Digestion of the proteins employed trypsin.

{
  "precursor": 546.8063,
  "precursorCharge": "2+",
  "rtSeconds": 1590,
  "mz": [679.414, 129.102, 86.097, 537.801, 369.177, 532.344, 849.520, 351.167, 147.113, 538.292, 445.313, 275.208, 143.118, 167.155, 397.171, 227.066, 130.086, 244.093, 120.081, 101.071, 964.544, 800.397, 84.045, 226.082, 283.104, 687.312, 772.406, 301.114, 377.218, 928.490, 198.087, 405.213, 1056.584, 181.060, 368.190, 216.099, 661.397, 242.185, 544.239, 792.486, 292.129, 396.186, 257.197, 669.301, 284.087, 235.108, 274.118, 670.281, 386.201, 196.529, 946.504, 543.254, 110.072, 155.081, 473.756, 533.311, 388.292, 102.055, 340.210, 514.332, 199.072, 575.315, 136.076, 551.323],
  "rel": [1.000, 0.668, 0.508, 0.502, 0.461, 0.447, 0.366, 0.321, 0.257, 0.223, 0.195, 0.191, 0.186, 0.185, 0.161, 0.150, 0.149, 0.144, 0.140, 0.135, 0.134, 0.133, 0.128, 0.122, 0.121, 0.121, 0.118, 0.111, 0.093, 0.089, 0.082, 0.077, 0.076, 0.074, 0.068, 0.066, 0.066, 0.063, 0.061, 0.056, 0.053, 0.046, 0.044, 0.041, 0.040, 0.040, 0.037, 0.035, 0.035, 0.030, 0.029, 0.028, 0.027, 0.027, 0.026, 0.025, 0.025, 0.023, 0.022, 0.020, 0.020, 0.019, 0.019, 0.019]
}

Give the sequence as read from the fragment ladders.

The precursor appears at m/z 546.8063 with charge 2+; its neutral mass is 1091.598 Da.

y series read C-terminus first; origin at water plus a proton (19.018):
y1 147.113: +128.095 = K
y2 275.208: +128.095 = K
y3 388.292: +113.084 = L/I
y4 445.313: +57.021 = G
y5 532.344: +87.031 = S
y6 679.414: +147.070 = F
y8 849.520: +170.106 = possibly A + V, or G + L/I (order not shown)
y9 964.544: +115.024 = D
Spacing between the final y ion and MH+: 128.06 = Q

b ladder, starting at 1.007 for a proton, read from the N-terminus:
b2 244.093: +243.086 = possibly D + Q, or E + N, or G + W (order not shown)
b3 301.114: +57.021 = G
b? 946.504: +645.390 = a gap, not read here
Interval from the last b ion to the full peptide (MH+ less H2O): 128.09 = K

The complement of y 679.414 lies 113.08 from b 301.114: L/I

It matches QDGIFSGLKK, which is 1091.598 Da by calculation. Note that the steps do not separate L from I.

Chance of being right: 99%
Interpreted peaks: 84.045 immonium Q-17 | 86.097 immonium L/I | 101.071 a1 | 120.081 immonium F | 129.102 y1-18 | 130.086 y1-17 | 147.113 y1 | 216.099 a2 | 226.082 b2-18 | 227.066 b2-17 | 235.108 internal FS | 242.185 internal LK | 244.093 b2 | 257.197 y2-18 | 274.118 internal FSG-18 | 275.208 y2 | 283.104 b3-18 | 284.087 b3-17 | 292.129 internal FSG | 301.114 b3 | 340.210 y6^2 | 388.292 y3 | 396.186 b4-18 | 397.171 b4-17 | 405.213 internal GIFS | 445.313 y4 | 473.756 b9^2 | 514.332 y5-18 | 532.344 y5 | 537.801 p-18^2 | 538.292 p-17^2 | 543.254 b5-18 | 544.239 b5-17 | 661.397 y6-18 | 679.414 y6 | 687.312 b7-18 | 800.397 b8-18 | 849.520 y8 | 928.490 b9-18 | 946.504 b9 | 964.544 y9